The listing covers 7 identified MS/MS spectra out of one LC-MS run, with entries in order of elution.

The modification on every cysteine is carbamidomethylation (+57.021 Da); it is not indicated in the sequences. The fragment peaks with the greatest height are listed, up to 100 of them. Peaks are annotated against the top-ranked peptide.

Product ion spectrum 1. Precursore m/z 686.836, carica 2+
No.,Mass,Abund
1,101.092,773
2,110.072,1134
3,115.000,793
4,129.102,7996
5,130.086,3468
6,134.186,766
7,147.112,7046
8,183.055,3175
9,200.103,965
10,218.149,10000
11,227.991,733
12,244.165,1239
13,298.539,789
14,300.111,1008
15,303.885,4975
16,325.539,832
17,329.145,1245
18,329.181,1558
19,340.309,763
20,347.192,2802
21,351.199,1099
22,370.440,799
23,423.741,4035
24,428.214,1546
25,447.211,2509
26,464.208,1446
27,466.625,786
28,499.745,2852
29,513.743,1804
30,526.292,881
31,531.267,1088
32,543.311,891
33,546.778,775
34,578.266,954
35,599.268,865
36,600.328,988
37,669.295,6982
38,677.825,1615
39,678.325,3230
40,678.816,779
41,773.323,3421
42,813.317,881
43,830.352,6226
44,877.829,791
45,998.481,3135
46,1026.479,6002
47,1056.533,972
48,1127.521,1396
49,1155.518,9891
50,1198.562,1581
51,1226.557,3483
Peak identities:
147.112  y1
218.149  y2
347.192  y3
543.311  y5
600.328  y6
1056.533  y11
599.268  b5
773.323  b7
830.352  b8
464.208  b9++
1026.479  b10
513.743  b10++
1155.518  b11
578.266  b11++
1226.557  b12
129.102  y1-H2O
130.086  y1-NH3
329.181  y3-H2O
526.292  y5-NH3
300.111  b2-NH3
813.317  b8-NH3
998.481  a10
1127.521  a11
1198.562  a12
677.825  precursor-H2O++
678.325  precursor-NH3++
329.145  SSGP internal
Candidates:
#1 CRGPQSSGPVEAK, almost certain
Modifications: only the fixed ones; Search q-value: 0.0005; Protein: Alpha-protein kinase 3 (ALPK3, Q96L96); Measured neutral mass: 1371.657 Da; Stretches of unproven order: C1-R2, G3-Q5

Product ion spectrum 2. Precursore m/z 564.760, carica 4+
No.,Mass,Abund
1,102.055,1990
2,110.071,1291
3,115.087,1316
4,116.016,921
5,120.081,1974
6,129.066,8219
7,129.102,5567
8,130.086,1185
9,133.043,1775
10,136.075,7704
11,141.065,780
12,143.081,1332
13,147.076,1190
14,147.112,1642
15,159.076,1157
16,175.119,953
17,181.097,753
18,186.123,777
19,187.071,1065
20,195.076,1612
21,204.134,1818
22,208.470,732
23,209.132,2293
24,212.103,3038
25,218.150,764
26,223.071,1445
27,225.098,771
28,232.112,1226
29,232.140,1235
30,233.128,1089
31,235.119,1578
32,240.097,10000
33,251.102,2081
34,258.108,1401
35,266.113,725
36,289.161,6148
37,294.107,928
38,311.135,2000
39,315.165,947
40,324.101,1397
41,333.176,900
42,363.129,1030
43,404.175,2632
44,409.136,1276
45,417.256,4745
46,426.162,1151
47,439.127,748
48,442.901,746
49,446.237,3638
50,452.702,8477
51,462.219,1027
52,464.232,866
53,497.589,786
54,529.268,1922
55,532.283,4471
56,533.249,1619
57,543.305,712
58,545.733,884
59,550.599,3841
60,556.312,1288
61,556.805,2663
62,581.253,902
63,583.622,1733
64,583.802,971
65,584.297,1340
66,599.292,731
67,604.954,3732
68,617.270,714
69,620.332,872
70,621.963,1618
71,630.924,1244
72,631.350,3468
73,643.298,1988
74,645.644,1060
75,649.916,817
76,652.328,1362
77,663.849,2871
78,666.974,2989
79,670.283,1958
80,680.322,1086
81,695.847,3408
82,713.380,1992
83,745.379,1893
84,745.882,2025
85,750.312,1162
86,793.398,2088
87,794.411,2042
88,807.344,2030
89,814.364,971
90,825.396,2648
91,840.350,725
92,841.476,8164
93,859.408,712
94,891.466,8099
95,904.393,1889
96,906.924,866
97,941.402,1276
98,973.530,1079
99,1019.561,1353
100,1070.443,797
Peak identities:
175.119  y1
232.140  y2
417.256  y4
209.132  y4++
532.283  y5
631.350  y6
794.411  y7
891.466  y8
446.237  y8++
1019.561  y9
583.802  y10++
652.328  y11++
695.847  y12++
464.232  y12+++
745.379  y13++
825.396  y14++
550.599  y14+++
906.924  y15++
604.954  y15+++
643.298  y16+++
666.974  y17+++
258.108  b2
620.332  y11-CH4SO++
663.849  y12-CH4SO++
713.380  y13-CH4SO++
793.398  y14-CH4SO++
240.097  b2-H2O
311.135  b3-H2O
426.162  b4-H2O
102.055  a1
439.127  DYC internal
110.071  Imm-H
133.043  Imm-C(cam)
136.075  Imm-Y
745.882  y13++ iso1
Candidates:
#1 EQADYCVSHM[Oxidation]KPYVDGKGR, almost certain
Modifications: oxidation on M10; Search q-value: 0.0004; Protein: Spectrin alpha chain, non-erythrocytic 1 (SPTAN1, Q13813); Measured neutral mass: 2255.011 Da; Stretches of unproven order: E1-Q2, G16-K17

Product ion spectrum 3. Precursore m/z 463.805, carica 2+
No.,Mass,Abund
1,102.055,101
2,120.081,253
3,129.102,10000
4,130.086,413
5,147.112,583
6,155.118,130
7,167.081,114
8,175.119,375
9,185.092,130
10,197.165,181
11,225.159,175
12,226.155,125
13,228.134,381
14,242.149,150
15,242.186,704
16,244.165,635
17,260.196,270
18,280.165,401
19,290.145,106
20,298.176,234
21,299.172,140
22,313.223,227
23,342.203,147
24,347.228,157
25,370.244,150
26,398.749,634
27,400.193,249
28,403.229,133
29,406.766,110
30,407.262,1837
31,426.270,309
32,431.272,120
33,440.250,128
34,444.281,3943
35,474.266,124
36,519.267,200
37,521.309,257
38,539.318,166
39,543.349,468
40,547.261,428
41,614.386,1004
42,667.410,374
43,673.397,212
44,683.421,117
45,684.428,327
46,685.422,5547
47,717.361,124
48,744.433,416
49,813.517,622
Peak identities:
147.112  y1
260.196  y2
347.228  y3
444.281  y4
543.349  y5
614.386  y6
685.422  y7
813.517  y8
407.262  y8++
242.186  b2
313.223  b3
667.410  b7
129.102  y1-H2O
130.086  y1-NH3
426.270  y4-H2O
398.749  y8-NH3++
225.159  b2-NH3
167.081  PS-H2O internal
185.092  PS internal
242.149  AAV internal
280.165  PSI-H2O internal
298.176  PSI internal
370.244  KAAV internal
Candidates:
#1 IKAAVPSIK, almost certain
Modifications: none; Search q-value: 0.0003; Protein: Phosphoglycerate kinase 1 (PGK1, P00558); Measured neutral mass: 925.595 Da; Stretches of unproven order: none

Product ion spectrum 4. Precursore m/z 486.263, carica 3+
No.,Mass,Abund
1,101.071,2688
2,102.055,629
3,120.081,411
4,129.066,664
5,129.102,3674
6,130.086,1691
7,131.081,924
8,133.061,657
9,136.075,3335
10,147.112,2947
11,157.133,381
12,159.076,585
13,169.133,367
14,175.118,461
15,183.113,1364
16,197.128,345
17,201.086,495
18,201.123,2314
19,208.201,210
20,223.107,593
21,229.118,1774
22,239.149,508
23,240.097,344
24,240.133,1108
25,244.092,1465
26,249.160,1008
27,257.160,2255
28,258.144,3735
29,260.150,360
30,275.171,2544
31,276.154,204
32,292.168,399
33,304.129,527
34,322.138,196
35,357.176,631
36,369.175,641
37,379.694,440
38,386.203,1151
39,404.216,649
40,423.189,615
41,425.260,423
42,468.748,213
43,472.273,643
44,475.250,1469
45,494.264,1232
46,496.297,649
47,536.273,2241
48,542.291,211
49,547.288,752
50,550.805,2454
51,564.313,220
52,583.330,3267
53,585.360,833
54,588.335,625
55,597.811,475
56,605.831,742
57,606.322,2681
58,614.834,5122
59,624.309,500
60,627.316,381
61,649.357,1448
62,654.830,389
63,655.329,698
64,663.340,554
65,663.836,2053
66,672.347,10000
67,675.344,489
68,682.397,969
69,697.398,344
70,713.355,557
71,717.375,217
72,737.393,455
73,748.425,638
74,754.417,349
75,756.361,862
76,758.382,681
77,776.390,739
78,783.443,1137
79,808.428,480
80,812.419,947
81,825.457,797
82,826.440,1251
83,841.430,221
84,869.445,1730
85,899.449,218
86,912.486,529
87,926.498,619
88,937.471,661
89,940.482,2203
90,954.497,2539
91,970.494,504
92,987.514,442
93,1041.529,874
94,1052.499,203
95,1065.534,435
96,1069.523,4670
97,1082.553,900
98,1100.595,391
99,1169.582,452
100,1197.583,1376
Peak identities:
147.112  y1
275.171  y2
404.216  y3
475.250  y4
588.335  y5
717.375  y6
987.514  y8
494.264  y8++
1100.595  y9
550.805  y9++
614.834  y10++
672.347  y11++
229.118  b2
357.176  b3
869.445  b7
129.102  y1-H2O
130.086  y1-NH3
257.160  y2-H2O
258.144  y2-NH3
386.203  y3-H2O
970.494  y8-NH3
542.291  y9-NH3++
605.831  y10-H2O++
606.322  y10-NH3++
663.340  y11-H2O++
663.836  y11-NH3++
201.123  a2
201.086  AE internal
244.092  DQ internal
101.071  Imm-Q
102.055  Imm-E
Candidates:
#1 IDQLNRELAEQK, almost certain
Modifications: none; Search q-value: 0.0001; Protein: MICOS complex subunit MIC60 (IMMT, Q16891); Measured neutral mass: 1455.767 Da; Stretches of unproven order: N5-R6

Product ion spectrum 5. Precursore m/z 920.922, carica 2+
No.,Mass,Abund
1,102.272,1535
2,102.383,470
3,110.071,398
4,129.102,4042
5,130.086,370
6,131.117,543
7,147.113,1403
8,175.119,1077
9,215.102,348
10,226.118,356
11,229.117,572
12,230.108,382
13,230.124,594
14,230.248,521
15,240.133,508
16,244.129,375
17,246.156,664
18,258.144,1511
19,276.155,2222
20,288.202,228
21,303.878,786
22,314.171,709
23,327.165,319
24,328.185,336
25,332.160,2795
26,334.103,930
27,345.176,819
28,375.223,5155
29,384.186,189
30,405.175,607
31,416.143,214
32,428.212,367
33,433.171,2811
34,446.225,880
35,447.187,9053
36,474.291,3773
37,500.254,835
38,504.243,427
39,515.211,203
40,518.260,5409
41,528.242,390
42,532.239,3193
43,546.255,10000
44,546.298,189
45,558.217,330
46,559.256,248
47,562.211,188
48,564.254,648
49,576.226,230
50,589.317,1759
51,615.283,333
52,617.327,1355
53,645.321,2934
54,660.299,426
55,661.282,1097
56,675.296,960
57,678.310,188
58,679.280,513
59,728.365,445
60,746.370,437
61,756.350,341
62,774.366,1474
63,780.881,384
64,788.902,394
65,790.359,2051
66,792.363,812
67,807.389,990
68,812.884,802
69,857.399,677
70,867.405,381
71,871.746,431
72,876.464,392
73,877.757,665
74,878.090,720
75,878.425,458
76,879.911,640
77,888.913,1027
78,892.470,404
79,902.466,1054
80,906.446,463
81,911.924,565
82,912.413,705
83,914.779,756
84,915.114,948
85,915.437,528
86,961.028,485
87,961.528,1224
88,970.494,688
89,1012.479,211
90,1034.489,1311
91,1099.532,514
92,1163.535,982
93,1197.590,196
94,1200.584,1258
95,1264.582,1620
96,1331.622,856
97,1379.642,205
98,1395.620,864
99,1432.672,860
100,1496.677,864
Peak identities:
175.119  y1
564.254  y4
679.280  y5
792.363  y6
1034.489  y8
1163.535  y9
1264.582  y10
1395.620  y11
1496.677  y12
812.884  y13++
345.176  b3
446.225  b4
678.310  b6
500.254  y4-CH4SO
615.283  y5-CH4SO
728.365  y6-CH4SO
970.494  y8-CH4SO
1099.532  y9-CH4SO
1200.584  y10-CH4SO
1331.622  y11-CH4SO
1432.672  y12-CH4SO
780.881  y13-CH4SO++
327.165  b3-H2O
428.212  b4-H2O
559.256  b5-H2O
660.299  b6-H2O
661.282  b6-NH3
911.924  precursor-H2O++
912.413  precursor-NH3++
Candidates:
#1 TDKTMTELEIDM[Oxidation]NQR, highly likely
Modifications: oxidation on M12; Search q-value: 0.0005; Protein: Ubiquitin carboxyl-terminal hydrolase 5 (USP5, P45974); Measured neutral mass: 1839.829 Da; Stretches of unproven order: T1-D2, L8-E9, M12-Q14

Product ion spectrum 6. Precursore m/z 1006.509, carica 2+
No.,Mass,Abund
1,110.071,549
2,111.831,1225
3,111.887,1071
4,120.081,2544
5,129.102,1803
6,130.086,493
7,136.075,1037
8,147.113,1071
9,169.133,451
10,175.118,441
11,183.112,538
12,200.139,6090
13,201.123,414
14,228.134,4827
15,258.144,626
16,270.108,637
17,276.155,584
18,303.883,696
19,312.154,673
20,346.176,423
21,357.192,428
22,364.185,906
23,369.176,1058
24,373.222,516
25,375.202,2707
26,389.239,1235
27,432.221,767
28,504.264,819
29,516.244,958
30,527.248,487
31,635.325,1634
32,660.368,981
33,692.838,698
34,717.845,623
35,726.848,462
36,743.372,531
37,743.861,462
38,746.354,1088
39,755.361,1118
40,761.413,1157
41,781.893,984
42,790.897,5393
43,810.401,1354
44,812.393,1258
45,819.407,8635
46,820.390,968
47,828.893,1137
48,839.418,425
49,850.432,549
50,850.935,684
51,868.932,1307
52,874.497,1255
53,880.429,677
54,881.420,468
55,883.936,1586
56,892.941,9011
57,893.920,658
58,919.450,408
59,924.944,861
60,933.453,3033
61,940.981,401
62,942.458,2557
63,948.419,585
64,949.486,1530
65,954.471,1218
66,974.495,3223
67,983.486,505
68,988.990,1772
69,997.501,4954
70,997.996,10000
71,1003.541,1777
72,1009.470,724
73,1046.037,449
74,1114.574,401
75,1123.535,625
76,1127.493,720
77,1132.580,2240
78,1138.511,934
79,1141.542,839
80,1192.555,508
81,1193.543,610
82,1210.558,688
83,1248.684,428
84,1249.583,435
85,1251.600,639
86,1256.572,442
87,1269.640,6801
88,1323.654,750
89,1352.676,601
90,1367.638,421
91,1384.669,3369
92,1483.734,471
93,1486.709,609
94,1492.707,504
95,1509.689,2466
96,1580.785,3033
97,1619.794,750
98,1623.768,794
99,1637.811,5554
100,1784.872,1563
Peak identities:
147.113  y1
276.155  y2
389.239  y3
504.264  y4
660.368  y5
761.413  y6
874.497  y7
1003.541  y8
1132.580  y9
1269.640  y10
635.325  y10++
1384.669  y11
692.838  y11++
1483.734  y12
1580.785  y13
790.897  y13++
1637.811  y14
819.407  y14++
1784.872  y15
892.941  y15++
949.486  y16++
228.134  b2
375.202  b3
432.221  b4
743.372  b7
880.429  b8
1009.470  b9
1138.511  b10
1251.600  b11
1623.768  b14
812.393  b14++
868.932  b15++
933.453  b16++
129.102  y1-H2O
130.086  y1-NH3
258.144  y2-H2O
1114.574  y9-H2O
1367.638  y11-NH3
781.893  y13-H2O++
1619.794  y14-H2O
810.401  y14-H2O++
883.936  y15-H2O++
357.192  b3-H2O
924.944  b16-NH3++
200.139  a2
997.501  precursor-H2O++
997.996  precursor-NH3++
312.154  PVD internal
369.176  GPVD internal
110.071  Imm-H
120.081  Imm-F
Candidates:
#1 NLFGPVDHEELTRDLEK, almost certain
Modifications: none; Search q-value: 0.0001; Protein: Cyclin-dependent kinase inhibitor 1B (CDKN1B, P46527); Measured neutral mass: 2011.003 Da; Stretches of unproven order: none

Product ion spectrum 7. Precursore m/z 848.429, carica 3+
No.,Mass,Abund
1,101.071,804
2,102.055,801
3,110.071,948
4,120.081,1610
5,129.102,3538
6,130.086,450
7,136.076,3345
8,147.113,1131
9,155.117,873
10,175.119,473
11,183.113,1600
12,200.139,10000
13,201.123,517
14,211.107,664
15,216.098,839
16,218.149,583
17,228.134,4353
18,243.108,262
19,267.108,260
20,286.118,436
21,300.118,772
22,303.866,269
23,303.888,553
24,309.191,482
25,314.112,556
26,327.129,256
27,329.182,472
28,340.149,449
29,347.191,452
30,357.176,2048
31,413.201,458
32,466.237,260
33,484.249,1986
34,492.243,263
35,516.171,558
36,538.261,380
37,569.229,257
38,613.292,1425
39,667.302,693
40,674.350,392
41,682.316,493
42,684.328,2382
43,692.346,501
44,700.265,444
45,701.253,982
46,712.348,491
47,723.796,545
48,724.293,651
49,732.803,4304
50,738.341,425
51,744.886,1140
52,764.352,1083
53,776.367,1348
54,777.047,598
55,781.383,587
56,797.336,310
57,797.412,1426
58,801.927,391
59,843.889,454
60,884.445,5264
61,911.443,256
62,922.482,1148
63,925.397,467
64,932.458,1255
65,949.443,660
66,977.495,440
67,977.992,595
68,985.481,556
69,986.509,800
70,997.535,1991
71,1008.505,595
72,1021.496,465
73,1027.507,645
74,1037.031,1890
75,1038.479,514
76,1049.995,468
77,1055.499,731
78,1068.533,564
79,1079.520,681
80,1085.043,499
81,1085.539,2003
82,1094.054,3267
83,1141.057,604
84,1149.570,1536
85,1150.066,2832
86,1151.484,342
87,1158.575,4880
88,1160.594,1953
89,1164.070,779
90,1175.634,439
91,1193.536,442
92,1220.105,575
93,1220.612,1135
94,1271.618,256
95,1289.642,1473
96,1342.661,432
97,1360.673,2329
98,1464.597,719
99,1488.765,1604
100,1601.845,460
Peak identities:
147.113  y1
218.149  y2
347.191  y3
484.249  y4
613.292  y5
684.328  y6
797.412  y7
884.445  y8
997.535  y9
1160.594  y10
1289.642  y11
1360.673  y12
1488.765  y13
744.886  y13++
1601.845  y14
922.482  y16++
986.509  y17++
1037.031  y18++
1094.054  y19++
1158.575  y20++
228.134  b2
357.176  b3
692.346  b12++
129.102  y1-H2O
130.086  y1-NH3
201.123  y2-NH3
466.237  y4-H2O
667.302  y6-NH3
1271.618  y11-H2O
1342.661  y12-H2O
977.495  y17-H2O++
977.992  y17-NH3++
1085.043  y19-H2O++
1085.539  y19-NH3++
1149.570  y20-H2O++
1150.066  y20-NH3++
211.107  b2-NH3
340.149  b3-NH3
682.316  b6-H2O
797.336  b7-NH3
925.397  b8-NH3
1038.479  b9-NH3
200.139  a2
329.182  a3
216.098  NT internal
243.108  QN internal
267.108  EH internal
492.243  KAEY internal
101.071  Imm-Q
102.055  Imm-E
110.071  Imm-H
136.076  Imm-Y
Candidates:
#1 NLENTQNQIKAEYISLAEHEAK, almost certain
Modifications: none; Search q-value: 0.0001; Protein: Uveal autoantigen with coiled-coil domains and ankyrin repeats (UACA, Q9BZF9); Measured neutral mass: 2542.265 Da; Stretches of unproven order: N1-L2, N7-Q8

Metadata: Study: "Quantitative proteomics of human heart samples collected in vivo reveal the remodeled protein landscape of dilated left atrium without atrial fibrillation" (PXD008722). The sample is from Homo sapiens. Experimental condition: material: right atrium biopsy; clinical group: mitral valve regurgitation; fraction: 9. Protein cleavage by trypsin. Instrument: Q Exactive, HCD.